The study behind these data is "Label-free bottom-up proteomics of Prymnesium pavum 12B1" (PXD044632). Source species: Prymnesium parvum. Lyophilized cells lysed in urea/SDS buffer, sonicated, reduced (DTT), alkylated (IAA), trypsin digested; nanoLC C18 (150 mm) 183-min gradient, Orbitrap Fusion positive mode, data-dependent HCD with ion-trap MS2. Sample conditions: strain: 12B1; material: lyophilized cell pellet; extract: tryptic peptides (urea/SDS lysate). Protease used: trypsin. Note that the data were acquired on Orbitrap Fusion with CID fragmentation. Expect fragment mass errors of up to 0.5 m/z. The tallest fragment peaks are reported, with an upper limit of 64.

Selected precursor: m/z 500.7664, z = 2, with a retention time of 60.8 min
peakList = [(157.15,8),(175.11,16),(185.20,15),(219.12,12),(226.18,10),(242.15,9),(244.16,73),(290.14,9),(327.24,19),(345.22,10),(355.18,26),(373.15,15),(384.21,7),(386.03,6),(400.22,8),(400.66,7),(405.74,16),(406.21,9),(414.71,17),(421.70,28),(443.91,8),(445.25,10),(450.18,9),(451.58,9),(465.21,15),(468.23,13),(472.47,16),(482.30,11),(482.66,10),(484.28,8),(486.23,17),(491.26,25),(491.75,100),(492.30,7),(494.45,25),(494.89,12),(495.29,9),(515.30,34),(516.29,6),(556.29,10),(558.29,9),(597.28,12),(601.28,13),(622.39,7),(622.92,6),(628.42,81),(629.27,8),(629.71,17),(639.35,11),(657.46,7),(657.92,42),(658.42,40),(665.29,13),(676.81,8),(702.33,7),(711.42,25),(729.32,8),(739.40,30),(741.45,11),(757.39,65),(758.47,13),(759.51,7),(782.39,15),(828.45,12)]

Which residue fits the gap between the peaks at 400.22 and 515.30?
The gap equals 115.08 and corresponds to aspartate (D), which has a residue mass of 115.03.

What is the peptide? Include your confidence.
GDSLIDGVPK
How sure: confident, 99%
Not ruled out: none found

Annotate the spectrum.
- 226.18: y2-H2O
- 242.15: b3-H2O
- 244.16: y2
- 345.22: a4
- 355.18: b4-H2O
- 373.15: b4
- 400.22: y4
- 414.71: y8 2+
- 468.23: b5-H2O
- 472.47: y9 2+
- 486.23: b5
- 491.75: precursor-H2O 2+
- 515.30: y5
- 516.29: y5 isotope
- 601.28: b6
- 628.42: y6
- 629.27: y6 isotope
- 658.42: b7
- 739.40: b8-H2O
- 741.45: y7
- 757.39: b8
- 758.47: b8 isotope
- 828.45: y8

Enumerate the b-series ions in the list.
b4, b5, b6, b7 and b8.

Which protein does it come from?
Phosphoglycolate phosphatase (AB1Y20_018274, A0AB34JRA4), residues 83 to 92.

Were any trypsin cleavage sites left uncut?
The peptide contains none.

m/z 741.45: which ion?
The ion y7 gives the peak at m/z 741.45; it corresponds to the last 7 residues (LIDGVPK), charge 1+.